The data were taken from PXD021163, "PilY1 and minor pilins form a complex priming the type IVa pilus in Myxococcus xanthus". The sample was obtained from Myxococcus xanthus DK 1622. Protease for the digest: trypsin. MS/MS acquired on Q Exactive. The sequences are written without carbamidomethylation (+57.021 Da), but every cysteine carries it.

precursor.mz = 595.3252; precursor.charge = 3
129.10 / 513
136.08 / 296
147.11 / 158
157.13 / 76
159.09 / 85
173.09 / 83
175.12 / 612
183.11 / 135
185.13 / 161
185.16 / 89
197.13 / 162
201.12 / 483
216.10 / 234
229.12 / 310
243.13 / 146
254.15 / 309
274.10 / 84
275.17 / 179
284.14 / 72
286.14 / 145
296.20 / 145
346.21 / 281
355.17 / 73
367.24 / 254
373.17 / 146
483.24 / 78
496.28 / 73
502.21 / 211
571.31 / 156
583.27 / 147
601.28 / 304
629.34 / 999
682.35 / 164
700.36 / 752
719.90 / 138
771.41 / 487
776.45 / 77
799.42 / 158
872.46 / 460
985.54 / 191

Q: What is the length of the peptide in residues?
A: Number of residues: 18.

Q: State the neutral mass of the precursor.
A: 1782.954 Da, where the mass equals 3 times (m/z − 1.00728).

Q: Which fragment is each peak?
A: 147.11 [y1], 275.17 [y3], 346.21 [y4], 629.34 [y6], 771.41 [y8], 872.46 [y9], 985.54 [y10], 229.12 [b2], 286.14 [b3], 373.17 [b4], 502.21 [b5], 601.28 [b6], 700.36 [b7], 799.42 [b8], 129.10 [y1-H2O], 583.27 [b6-H2O], 682.35 [b7-H2O], 201.12 [a2], 173.09 [internal-TA], 274.10 [internal-EGS], 284.14 [internal-PW], 355.17 [internal-APW], 483.24 [internal-PWAGA], 159.09 [imm W]

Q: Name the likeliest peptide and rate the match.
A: {"VEGSEVVVLTAAPWAGAK": "firm, 99%"}